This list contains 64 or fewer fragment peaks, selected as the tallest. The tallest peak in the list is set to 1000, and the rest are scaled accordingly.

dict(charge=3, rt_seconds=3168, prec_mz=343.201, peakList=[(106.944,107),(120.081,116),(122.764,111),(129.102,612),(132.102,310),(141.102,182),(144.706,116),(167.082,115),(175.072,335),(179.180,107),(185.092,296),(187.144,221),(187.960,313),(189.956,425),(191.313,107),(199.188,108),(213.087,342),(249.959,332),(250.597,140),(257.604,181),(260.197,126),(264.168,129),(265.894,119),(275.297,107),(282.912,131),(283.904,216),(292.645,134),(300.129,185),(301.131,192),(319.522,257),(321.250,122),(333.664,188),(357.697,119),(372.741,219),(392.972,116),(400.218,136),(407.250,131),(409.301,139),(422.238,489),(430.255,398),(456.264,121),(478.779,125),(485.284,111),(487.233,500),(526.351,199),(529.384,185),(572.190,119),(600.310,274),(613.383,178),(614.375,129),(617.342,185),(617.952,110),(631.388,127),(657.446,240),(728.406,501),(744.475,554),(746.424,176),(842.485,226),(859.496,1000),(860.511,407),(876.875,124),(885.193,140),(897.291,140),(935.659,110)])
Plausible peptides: {"APDSQRLKL": "secure, 99%"}
Molecular formula: C44H78N14O14; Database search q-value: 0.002; Protein match: Structural maintenance of chromosomes protein 3 (SMC3, Q9UQE7); Measured neutral mass: 1026.581 Da; Order taken from the database: none
Labelled peaks: 132.102 [y1] | 141.102 [a2] | 187.144 [y3(2+)] | 260.197 [y2] | 319.522 [y8(3+)] | 372.741 [y6(2+)] | 430.255 [y7(2+)] | 478.779 [y8(2+)] | 485.284 [int. SQRL] | 526.351 [int. QRLK] | 529.384 [y4] | 657.446 [y5] | 744.475 [y6] | 842.485 [y7-NH3] | 859.496 [y7]

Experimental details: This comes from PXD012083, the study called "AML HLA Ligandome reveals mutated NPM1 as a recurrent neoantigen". Taxon: Homo sapiens. Recorded for this sample: material: peripheral blood mononuclear cells; clinical group: acute myeloid leukemia; extract: HLA-bound peptides (immunoprecipitation). Enzyme field: none; sample not digested. These are HCD spectra.